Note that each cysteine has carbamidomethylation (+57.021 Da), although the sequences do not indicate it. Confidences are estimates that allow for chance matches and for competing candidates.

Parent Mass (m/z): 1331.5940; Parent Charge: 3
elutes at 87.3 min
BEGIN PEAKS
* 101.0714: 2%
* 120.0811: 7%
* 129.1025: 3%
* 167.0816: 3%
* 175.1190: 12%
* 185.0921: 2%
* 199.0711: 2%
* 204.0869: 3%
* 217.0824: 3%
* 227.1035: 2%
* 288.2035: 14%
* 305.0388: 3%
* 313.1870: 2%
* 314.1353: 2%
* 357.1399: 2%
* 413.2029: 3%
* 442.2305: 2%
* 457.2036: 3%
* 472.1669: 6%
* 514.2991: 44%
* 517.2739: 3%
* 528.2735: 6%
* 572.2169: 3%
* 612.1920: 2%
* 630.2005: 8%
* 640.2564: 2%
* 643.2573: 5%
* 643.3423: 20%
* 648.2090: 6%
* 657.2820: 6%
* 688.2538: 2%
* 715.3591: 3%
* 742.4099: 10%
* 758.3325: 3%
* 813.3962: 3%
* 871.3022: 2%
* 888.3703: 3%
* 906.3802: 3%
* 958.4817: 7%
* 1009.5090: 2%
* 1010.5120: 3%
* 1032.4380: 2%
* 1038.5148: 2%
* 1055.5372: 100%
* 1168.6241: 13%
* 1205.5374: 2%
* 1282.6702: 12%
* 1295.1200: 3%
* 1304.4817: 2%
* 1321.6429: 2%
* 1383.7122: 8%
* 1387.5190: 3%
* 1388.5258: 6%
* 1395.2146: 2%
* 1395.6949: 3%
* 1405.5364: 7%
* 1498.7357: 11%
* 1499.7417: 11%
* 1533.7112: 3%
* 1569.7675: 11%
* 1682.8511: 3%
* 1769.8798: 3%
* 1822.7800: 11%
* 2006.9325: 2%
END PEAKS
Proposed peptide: GDSEDGSPSGTNAETPSGDDFSLSLADTNLPSEVEPELR (fairly high)
Modifications: none | Molecular formula: C164H254N44O72 | Precursor mass error: +0.9 ppm | Protein's organism: Homo sapiens | Neutral mass: 3991.760 Da
Matched peaks: y1 = 175.1190 | y2 = 288.2035 | y4 = 514.2991 | y5 = 643.3423 | y6 = 742.4099 | y8 = 958.4817 | y9 = 1055.5372 | y9²⁺ = 528.2735 | y10 = 1168.6241 | y11 = 1282.6702 | y12 = 1383.7122 | y13 = 1498.7357 | y14 = 1569.7675 | y15 = 1682.8511 | y16 = 1769.8798 | b7 = 648.2090 | b14 = 1304.4817 | b15 = 1405.5364 | y9-NH3 = 1038.5148 | b7-H2O = 630.2005 | b10-H2O = 871.3022 | b15-H2O = 1387.5190 | b15-NH3 = 1388.5258 | SP-H2O internal = 167.0816 | SP internal = 185.0921 | SE-H2O internal = 199.0711 | SE internal = 217.0824 | EP internal = 227.1035 | PSE internal = 314.1353 | DGSP internal = 357.1399 | PSEV internal = 413.2029 | PSGTN internal = 457.2036 | PSGDD internal = 472.1669 | F immonium = 120.0811 | y13 M+1 = 1499.7417

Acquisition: The sample derives from Homo sapiens. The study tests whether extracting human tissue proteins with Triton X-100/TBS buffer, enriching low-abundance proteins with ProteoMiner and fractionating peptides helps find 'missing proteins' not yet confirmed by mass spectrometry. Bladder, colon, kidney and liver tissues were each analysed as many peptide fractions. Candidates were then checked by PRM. Conditions of this sample: material: kidney tissue; method: LC-MS/MS, Q Exactive HF. Proteolysis was carried out with trypsin. Acquired with HCD fragmentation.